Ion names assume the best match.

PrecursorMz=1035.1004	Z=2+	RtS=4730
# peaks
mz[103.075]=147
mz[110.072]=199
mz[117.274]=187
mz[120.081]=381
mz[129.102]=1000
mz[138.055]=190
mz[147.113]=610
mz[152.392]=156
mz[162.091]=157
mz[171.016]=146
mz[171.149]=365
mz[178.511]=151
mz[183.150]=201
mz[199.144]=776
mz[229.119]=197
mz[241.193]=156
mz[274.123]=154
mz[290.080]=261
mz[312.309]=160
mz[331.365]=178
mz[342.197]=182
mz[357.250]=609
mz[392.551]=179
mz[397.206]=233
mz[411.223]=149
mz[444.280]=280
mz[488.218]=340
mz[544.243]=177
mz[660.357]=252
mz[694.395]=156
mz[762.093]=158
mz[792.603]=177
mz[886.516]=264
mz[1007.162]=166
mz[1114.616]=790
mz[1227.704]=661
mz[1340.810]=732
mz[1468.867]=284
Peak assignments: y1-H2O = 129.102, y10 = 1114.616, b2 = 199.144, y12 = 1340.810, y11 = 1227.704, y1 = 147.113, y3 = 357.250, a2 = 171.149, b4 = 488.218, y4 = 444.280, y8 = 886.516, internal-EC[+57.0215] = 290.080, y6 = 660.357, internal-VE = 229.119, internal-C[+57.0215]I = 274.123
Top candidate: VVEC[+57.0215]IKIILDLISESPIK - very strong
Calculated monoisotopic mass: 2068.1854 Da | Matched intensity: 63% | Bonds covered: 10 of 17 | Precursor neutral mass: 2068.186 Da | Order not shown by the fragments: E3-C4, I5-K6, L9-D10, S13-E14, P16-I17

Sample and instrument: Species sampled: Homo sapiens. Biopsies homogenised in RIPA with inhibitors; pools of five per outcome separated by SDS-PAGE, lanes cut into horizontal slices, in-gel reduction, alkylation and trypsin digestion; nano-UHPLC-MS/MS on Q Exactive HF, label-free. Experimental condition: run type: fraction series; material: kidney cortex biopsy, pooled; fraction: gel slice 12. The proteins underwent trypsin digestion. The experiment used Q Exactive HF as its mass spectrometer.